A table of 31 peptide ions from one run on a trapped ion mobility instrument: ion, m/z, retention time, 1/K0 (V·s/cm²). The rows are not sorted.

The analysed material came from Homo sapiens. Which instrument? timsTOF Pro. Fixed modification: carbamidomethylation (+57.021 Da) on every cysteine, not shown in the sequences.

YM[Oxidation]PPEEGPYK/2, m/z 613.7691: 31.8 min, 1/K0 0.897
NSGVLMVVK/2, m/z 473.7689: 43.3 min, 1/K0 0.832
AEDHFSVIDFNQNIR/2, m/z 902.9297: 61.3 min, 1/K0 1.094
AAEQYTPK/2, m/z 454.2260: 14.9 min, 1/K0 0.806
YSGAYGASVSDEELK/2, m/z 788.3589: 41.9 min, 1/K0 1.044
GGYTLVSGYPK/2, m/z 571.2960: 44.8 min, 1/K0 0.930
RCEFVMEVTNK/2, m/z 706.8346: 38.1 min, 1/K0 0.982
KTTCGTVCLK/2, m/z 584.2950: 15.5 min, 1/K0 0.915
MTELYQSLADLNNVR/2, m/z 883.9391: 74.3 min, 1/K0 1.122
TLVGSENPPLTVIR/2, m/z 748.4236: 61.3 min, 1/K0 0.991
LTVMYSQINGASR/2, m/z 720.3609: 48.1 min, 1/K0 0.995
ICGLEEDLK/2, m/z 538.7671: 43.6 min, 1/K0 0.877
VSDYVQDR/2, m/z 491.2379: 22.0 min, 1/K0 0.829
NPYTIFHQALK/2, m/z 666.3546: 49.7 min, 1/K0 0.981
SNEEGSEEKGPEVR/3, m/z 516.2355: 16.4 min, 1/K0 0.792
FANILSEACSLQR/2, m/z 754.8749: 66.4 min, 1/K0 1.023
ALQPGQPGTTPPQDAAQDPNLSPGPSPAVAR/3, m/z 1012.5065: 53.8 min, 1/K0 1.059
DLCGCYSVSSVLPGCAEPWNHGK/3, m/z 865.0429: 70.8 min, 1/K0 1.003
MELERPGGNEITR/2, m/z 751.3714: 34.7 min, 1/K0 1.026
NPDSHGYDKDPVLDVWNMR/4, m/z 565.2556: 64.7 min, 1/K0 0.853
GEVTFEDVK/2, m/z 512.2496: 37.9 min, 1/K0 0.847
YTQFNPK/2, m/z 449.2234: 22.5 min, 1/K0 0.827
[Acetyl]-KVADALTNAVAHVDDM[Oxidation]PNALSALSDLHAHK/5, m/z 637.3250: 77.4 min, 1/K0 0.912
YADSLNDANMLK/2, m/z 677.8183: 48.2 min, 1/K0 0.964
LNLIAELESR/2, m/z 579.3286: 72.9 min, 1/K0 0.905
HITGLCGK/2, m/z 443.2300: 13.2 min, 1/K0 0.797
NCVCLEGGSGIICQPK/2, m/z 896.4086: 50.2 min, 1/K0 1.097
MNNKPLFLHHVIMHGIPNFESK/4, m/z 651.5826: 56.3 min, 1/K0 0.897
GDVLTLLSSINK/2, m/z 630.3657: 82.5 min, 1/K0 0.926
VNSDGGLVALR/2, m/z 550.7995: 42.6 min, 1/K0 0.881
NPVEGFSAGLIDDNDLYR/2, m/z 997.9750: 77.2 min, 1/K0 1.145